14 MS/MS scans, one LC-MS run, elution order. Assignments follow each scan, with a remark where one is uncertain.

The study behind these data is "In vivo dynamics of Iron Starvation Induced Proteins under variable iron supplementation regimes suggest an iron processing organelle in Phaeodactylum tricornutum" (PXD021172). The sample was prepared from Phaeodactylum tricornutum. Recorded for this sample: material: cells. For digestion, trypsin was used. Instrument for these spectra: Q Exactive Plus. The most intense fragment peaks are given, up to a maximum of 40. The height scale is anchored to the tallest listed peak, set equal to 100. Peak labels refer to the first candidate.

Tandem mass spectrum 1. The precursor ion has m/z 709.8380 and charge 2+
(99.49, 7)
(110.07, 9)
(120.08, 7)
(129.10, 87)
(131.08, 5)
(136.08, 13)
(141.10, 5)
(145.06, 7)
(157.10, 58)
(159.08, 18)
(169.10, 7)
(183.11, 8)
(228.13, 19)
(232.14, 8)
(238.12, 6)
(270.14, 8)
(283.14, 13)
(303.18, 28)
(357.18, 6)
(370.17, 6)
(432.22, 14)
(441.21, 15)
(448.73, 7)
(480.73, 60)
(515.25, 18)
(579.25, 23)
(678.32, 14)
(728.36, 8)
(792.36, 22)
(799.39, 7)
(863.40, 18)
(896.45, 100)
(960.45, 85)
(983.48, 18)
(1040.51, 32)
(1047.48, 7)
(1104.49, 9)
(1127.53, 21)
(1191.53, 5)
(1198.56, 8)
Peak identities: nothing assigned
Call: no reliable match

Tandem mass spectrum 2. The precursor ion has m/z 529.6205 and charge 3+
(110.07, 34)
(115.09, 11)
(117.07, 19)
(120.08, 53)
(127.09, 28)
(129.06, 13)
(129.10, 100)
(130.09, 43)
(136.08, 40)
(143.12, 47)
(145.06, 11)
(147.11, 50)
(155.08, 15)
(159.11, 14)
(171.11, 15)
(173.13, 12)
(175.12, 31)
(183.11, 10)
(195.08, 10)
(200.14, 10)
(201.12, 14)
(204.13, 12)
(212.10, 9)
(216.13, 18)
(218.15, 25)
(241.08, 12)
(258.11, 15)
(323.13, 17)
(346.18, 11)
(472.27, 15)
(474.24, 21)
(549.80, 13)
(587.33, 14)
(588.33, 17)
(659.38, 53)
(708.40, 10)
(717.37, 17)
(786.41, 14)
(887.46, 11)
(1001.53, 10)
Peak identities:
imm F: 120.08
y1-H2O: 129.10
y1-NH3: 130.09
a2: 145.06
y1: 147.11
y3++: 159.11
y2-H2O: 200.14
y2-NH3: 201.12
y2: 218.15
y12+++: 472.27
y11++: 659.38
Call: DGPPTKREELFVAK
Probability correct: 75%
Other contenders: something else (25%)

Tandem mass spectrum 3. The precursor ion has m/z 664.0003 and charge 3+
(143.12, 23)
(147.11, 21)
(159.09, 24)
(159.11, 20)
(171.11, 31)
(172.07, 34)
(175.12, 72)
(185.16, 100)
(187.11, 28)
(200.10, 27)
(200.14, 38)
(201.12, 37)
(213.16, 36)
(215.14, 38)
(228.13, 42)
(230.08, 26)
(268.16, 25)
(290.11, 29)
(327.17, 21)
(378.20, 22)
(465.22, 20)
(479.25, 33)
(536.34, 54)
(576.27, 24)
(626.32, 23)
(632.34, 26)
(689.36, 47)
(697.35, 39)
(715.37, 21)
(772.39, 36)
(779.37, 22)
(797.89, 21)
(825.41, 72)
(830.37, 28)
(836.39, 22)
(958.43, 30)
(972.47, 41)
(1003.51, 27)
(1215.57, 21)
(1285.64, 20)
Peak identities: nothing assigned
Call: no confident match

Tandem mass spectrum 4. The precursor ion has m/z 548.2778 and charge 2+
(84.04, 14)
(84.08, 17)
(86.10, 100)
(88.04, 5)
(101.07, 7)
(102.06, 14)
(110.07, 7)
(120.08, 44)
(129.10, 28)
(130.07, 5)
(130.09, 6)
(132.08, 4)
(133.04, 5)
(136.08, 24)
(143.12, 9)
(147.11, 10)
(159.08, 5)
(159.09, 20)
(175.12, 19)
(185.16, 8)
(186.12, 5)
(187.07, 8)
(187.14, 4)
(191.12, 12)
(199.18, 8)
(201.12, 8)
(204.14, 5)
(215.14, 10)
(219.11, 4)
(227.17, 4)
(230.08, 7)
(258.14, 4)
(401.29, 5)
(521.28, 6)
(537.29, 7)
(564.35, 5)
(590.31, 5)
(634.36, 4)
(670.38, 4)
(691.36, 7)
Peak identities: nothing assigned
Call: unknown

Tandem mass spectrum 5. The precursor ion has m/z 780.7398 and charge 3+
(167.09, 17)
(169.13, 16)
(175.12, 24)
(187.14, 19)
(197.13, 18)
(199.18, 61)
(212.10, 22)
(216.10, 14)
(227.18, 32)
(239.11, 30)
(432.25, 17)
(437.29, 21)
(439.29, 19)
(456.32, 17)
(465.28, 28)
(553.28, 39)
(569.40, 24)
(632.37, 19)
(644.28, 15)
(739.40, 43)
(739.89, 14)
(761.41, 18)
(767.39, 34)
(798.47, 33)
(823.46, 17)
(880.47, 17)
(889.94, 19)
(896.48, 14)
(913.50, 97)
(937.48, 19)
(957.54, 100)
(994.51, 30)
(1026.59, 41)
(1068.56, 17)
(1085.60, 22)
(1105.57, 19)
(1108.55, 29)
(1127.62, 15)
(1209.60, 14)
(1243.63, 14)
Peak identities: nothing assigned
Call: no reliable match

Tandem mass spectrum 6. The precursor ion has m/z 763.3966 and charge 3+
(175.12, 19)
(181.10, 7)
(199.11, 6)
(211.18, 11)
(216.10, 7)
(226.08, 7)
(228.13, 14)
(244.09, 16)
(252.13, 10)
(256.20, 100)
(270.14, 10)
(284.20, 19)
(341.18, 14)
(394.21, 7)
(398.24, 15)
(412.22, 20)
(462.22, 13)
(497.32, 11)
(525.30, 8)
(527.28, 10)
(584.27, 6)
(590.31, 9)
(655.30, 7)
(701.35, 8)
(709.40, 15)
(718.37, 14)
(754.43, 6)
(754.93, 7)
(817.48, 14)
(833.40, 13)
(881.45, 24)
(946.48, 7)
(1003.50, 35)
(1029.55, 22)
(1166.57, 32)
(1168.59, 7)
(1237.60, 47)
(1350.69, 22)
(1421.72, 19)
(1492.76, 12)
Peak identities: nothing assigned
Call: not identified

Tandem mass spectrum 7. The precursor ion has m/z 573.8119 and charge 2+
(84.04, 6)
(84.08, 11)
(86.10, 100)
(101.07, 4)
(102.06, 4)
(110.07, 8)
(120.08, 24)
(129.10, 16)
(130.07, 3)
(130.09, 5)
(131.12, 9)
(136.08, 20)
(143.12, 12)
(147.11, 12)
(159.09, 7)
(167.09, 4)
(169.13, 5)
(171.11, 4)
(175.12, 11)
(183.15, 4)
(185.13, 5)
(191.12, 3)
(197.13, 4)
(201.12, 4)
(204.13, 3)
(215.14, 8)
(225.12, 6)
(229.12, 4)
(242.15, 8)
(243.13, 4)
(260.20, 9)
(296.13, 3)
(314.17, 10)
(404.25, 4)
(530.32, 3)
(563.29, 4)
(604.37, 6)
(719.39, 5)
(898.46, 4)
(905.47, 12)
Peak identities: nothing assigned
Call: no peptide assigned

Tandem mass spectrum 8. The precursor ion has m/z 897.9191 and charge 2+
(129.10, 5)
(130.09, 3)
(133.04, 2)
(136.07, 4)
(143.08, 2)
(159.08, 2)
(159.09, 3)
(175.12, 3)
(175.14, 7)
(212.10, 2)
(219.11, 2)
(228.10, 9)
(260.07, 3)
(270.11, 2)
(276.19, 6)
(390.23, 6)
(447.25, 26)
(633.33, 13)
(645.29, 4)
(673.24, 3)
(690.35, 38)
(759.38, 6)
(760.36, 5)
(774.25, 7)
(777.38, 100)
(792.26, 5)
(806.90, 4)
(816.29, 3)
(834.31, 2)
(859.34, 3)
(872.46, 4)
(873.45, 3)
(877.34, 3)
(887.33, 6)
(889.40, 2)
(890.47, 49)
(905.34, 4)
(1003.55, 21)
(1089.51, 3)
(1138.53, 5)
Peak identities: nothing assigned
Call: none found

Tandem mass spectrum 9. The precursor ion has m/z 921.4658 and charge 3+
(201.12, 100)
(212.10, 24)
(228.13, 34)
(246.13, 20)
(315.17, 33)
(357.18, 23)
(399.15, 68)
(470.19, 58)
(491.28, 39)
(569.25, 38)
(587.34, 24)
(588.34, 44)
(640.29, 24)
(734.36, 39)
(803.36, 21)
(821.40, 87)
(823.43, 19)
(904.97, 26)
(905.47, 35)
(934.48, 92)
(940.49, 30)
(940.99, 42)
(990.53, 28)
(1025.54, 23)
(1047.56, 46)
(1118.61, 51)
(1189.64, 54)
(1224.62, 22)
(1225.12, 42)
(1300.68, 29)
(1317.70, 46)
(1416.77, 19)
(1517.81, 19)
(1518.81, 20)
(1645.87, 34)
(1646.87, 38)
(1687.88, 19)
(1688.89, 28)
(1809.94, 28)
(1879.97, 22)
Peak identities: nothing assigned
Call: not identified

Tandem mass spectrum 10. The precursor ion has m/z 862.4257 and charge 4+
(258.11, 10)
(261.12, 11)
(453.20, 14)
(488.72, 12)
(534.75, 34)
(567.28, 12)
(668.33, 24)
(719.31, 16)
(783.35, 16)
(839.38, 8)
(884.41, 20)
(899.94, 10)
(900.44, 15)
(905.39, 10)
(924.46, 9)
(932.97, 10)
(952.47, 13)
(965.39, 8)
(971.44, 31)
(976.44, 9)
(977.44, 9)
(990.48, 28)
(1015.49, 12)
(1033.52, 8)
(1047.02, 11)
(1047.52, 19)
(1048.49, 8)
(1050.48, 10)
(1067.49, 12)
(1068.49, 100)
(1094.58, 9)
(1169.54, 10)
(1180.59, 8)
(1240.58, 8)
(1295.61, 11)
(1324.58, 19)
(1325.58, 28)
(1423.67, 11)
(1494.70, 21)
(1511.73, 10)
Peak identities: nothing assigned
Call: unidentified

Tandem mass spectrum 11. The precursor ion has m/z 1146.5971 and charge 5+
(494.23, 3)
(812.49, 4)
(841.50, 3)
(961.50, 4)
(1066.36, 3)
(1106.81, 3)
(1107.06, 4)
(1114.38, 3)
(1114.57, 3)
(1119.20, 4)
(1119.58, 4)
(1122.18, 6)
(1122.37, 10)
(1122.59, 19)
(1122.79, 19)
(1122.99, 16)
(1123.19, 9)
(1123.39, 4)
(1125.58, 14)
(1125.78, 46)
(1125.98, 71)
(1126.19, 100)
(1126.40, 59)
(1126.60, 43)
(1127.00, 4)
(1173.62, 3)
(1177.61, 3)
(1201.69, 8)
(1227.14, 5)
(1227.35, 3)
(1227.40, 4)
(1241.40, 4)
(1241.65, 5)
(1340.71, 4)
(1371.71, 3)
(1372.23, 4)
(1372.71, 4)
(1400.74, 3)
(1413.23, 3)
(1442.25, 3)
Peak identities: nothing assigned
Call: not identified

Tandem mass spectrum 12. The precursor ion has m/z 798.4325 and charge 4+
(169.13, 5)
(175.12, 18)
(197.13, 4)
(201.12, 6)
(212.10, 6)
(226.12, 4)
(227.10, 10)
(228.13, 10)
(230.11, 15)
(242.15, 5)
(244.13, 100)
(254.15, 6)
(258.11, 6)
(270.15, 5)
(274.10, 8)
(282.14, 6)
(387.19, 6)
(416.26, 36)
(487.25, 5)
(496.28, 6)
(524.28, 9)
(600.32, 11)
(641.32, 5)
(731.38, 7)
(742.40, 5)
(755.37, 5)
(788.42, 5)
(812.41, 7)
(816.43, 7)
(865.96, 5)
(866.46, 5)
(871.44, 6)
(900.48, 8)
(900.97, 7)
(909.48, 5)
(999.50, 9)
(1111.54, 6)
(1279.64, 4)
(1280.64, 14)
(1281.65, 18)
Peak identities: nothing assigned
Call: no peptide assigned

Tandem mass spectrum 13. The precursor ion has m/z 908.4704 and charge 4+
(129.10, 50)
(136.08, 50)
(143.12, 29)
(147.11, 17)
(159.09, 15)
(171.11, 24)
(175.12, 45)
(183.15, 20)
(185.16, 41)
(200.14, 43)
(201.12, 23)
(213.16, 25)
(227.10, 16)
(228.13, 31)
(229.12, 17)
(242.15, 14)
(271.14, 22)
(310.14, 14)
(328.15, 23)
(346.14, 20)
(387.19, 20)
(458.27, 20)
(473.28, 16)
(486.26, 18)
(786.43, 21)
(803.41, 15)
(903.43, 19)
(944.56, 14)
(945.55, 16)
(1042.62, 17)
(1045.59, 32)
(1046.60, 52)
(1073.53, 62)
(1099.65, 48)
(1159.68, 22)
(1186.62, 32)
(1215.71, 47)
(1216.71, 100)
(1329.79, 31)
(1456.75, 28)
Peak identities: nothing assigned
Call: no peptide assigned

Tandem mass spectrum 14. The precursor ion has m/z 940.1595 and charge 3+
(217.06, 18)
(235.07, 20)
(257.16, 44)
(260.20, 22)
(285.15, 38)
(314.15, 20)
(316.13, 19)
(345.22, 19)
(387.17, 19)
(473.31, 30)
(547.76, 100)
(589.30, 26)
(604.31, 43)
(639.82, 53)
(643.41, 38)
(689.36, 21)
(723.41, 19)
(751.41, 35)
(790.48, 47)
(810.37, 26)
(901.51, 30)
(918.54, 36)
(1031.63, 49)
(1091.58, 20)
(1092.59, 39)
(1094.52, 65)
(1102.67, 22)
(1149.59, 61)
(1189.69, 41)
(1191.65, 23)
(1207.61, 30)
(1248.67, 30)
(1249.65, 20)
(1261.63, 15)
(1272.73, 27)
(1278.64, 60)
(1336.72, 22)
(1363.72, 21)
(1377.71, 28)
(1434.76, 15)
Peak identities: nothing assigned
Call: unidentified